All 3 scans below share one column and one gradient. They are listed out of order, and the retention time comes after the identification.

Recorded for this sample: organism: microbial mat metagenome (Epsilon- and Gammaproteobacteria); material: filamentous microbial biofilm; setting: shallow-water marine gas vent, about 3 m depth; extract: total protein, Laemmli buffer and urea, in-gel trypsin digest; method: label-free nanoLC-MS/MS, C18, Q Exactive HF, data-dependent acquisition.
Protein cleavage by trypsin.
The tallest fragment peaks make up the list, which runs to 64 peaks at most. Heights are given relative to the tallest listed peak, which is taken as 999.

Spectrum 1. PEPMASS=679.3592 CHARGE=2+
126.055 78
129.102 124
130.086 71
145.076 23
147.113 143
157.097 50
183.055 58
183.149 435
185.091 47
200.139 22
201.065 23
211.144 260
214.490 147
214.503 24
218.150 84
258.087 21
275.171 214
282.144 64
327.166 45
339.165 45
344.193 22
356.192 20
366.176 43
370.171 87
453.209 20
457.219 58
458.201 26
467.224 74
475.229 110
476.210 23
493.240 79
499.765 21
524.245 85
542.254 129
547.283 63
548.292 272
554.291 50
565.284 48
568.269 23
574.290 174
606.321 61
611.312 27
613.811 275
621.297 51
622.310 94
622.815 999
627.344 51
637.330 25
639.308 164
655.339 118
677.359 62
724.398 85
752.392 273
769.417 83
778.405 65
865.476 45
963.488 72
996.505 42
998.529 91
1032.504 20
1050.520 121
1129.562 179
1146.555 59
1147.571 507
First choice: IPPSGQTAIW(diox)GAK 90%
Fragment annotation: [(622.815, "y12^2"), (1147.571, "y11"), (183.149, "a2"), (613.811, "y12-H2O^2"), (752.392, "b8"), (211.144, "b2"), (275.171, "y3"), (1129.562, "y11-H2O"), (574.290, "y11^2"), (147.113, "y1"), (542.254, "internal PSGQTA"), (129.102, "y1-H2O"), (1050.520, "y10"), (475.229, "y4-H2O"), (370.171, "internal PSGQ"), (724.398, "a8"), (218.150, "y2"), (493.240, "y4"), (467.224, "internal PPSGQ"), (963.488, "y9"), (130.086, "y1-NH3"), (778.405, "y7"), (282.144, "internal PPS"), (677.359, "y6"), (606.321, "y5"), (157.097, "internal PS-CO"), (565.284, "y11-H2O^2"), (185.091, "internal PS"), (339.165, "internal PPSG"), (865.476, "b9"), (568.269, "internal PPSGQT"), (476.210, "y4-NH3"), (200.139, "y2-H2O"), (1032.504, "y10-H2O")]
RT (min): 89.0

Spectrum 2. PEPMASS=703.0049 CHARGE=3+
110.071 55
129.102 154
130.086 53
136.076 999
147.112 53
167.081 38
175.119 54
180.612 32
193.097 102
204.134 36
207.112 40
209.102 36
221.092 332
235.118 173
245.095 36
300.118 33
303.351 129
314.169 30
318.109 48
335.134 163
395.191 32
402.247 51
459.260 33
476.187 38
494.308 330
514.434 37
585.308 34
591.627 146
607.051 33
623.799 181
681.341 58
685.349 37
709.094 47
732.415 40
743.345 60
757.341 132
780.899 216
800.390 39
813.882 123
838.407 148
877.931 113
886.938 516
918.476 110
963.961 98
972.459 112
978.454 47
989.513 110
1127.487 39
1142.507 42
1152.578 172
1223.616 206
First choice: YGNPN(deam)SLHAYAGETHPHIK 98%
Fragment annotation: [(136.076, "immonium Y"), (886.938, "y16^2"), (221.092, "b2"), (494.308, "y4"), (780.899, "y14^2"), (1223.616, "y11"), (235.118, "internal HP"), (1152.578, "y10"), (335.134, "b3"), (129.102, "y1-H2O"), (838.407, "y15^2"), (591.627, "y16^3"), (877.931, "y16-H2O^2"), (918.476, "y8"), (989.513, "y9"), (193.097, "a2"), (963.961, "y18-NH3^2"), (110.071, "immonium H"), (130.086, "y1-NH3"), (147.112, "y1"), (318.109, "b3-NH3"), (732.415, "y6"), (209.102, "internal HA"), (300.118, "internal PN(deam)S")]
RT (min): 59.3

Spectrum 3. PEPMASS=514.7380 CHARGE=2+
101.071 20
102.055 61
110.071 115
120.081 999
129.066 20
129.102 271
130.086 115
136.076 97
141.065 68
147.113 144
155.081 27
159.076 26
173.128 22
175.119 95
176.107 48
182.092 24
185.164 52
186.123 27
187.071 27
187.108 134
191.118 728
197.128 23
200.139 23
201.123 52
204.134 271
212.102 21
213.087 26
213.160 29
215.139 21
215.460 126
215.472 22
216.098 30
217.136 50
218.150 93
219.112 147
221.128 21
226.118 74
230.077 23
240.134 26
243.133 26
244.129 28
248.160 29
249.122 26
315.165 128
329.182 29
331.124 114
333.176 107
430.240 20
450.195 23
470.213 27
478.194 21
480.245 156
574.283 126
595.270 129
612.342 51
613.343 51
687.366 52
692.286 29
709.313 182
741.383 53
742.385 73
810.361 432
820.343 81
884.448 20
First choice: AFTNN(deam)FEGK 98%
Fragment annotation: [(120.081, "immonium F"), (191.118, "a2"), (810.361, "y7"), (204.134, "y2"), (129.102, "y1-H2O"), (709.313, "y6"), (480.245, "y4"), (219.112, "b2"), (147.113, "y1"), (187.108, "y2-NH3"), (595.270, "y5"), (315.165, "y3-H2O"), (130.086, "y1-NH3"), (331.124, "internal TNN(deam)"), (333.176, "y3"), (102.055, "immonium E"), (216.098, "internal TN"), (692.286, "y6-NH3"), (187.071, "internal EG"), (186.123, "y2-H2O"), (470.213, "y8-H2O^2"), (159.076, "internal EG-CO"), (249.122, "internal FT"), (230.077, "internal NN(deam)"), (221.128, "internal FT-CO"), (478.194, "internal FTNN(deam)")]
RT (min): 62.9